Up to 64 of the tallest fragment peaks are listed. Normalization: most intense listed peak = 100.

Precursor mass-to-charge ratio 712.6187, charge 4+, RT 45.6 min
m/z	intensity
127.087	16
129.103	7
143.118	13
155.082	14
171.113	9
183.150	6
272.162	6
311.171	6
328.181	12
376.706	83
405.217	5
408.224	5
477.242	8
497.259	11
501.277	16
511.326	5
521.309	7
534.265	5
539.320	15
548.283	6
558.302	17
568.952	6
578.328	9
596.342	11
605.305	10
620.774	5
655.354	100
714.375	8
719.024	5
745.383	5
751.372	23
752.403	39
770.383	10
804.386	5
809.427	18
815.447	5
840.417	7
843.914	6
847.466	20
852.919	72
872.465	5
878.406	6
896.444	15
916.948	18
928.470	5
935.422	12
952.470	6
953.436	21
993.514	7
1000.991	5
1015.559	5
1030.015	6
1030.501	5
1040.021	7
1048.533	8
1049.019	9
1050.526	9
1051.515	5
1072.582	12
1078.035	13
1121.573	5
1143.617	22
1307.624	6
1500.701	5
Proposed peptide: GLTGPIGPPGPAGAPGDKGEAGPSGPPGPTGAR 99%
Modifications: none; Chemical formula: C123H195N37O41; Monoisotopic mass: 2846.4311 Da; Mass error: +5.1 ppm; Share of listed intensity explained: 81%; Bond coverage: 21 of 32; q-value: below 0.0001; From protein: Collagen alpha-1(I) chain (Col1a1, P11087); Organism: Mus musculus; Precursor neutral mass: 2846.446 Da
Identified fragments:
  501.277 y5
  558.302 y6
  655.354 y7
  328.181 y7²⁺
  752.403 y8
  376.706 y8²⁺
  809.427 y9
  405.217 y9²⁺
  993.514 y11
  497.259 y11²⁺
  1050.526 y12
  1121.573 y13
  1307.624 y15
  804.386 y18²⁺
  852.919 y19²⁺
  568.952 y19³⁺
  916.948 y21²⁺
  952.470 y22²⁺
  1000.991 y23²⁺
  1078.035 y25²⁺
  719.024 y25³⁺
  751.372 y26³⁺
  770.383 y27³⁺
  840.417 y29³⁺
  171.113 b2
  272.162 b3
  539.320 b6
  596.342 b7
  847.466 b10
  1015.559 b12
  1072.582 b13
  1143.617 b14
  1048.533 b25²⁺
  843.914 y19-H2O²⁺
  311.171 b4-H2O
  408.224 b5-H2O
  521.309 b6-H2O
  578.328 b7-H2O
  1040.021 b25-NH3²⁺
  143.118 a2
  511.326 a6
  127.087 GP-CO internal
  155.082 GP internal

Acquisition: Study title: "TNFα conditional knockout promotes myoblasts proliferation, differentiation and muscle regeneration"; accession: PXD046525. The sample material stems from Mus musculus. Sample conditions: material: primary myoblasts; genotype: floxed control (Tnf flox); time: 2 days differentiation; extract: nuclear protein fraction. The sample was digested using trypsin. Acquired on Orbitrap Exploris 480 with HCD.